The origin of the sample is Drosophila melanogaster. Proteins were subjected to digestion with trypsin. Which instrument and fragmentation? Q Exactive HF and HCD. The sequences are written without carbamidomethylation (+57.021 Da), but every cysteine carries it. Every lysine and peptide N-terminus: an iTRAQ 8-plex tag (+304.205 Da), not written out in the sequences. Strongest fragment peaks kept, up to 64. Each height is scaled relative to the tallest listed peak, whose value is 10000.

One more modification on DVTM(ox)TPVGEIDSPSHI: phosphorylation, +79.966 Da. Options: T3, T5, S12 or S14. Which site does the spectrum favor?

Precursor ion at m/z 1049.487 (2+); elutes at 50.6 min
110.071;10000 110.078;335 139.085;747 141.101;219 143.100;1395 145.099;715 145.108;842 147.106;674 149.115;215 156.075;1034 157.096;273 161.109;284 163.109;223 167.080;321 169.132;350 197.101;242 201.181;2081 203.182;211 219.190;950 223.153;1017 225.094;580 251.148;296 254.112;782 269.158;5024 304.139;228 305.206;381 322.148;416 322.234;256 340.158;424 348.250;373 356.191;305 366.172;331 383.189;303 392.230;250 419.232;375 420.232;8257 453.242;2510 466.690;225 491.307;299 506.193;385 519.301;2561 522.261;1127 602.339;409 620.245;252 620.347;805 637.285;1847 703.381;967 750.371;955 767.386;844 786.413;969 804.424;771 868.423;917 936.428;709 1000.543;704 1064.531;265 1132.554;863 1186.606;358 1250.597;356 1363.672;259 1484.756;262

The location is S12: DVTM(ox)TPVGEIDS(ph)PSHI. A fit to y3 at 356.191 and y4 at 453.242 is obtained with S12 and not with S14. Ion evidence (b5 at 868.423, b7 at 1064.531 and b9 at 1250.597) fits S12, not T5. When tested against b3 at 620.347, b4 at 767.386 and b5 at 868.423, the placement at S12 holds and the placement at T3 does not.

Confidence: 0.99
Ions assigned: 269.158 [y2], 356.191 [y3], 453.242 [y4], 620.245 [y5], 420.232 [b1], 519.301 [b2], 620.347 [b3], 767.386 [b4], 868.423 [b5], 1064.531 [b7], 1250.597 [b9], 1363.672 [b10], 251.148 [y2-H2O], 522.261 [y5-H3PO4], 637.285 [y6-H3PO4], 750.371 [y7-H3PO4], 936.428 [y9-H3PO4], 1132.554 [y11-H3PO4], 602.339 [b3-H2O], 703.381 [b4-CH4SO], 491.307 [a2], 157.096 [internal VG], 197.101 [internal SH-CO], 225.094 [internal SH], 304.139 [internal PSH-H2O], 322.148 [internal PSH], 383.189 [internal PVGE], 110.071 [immonium H]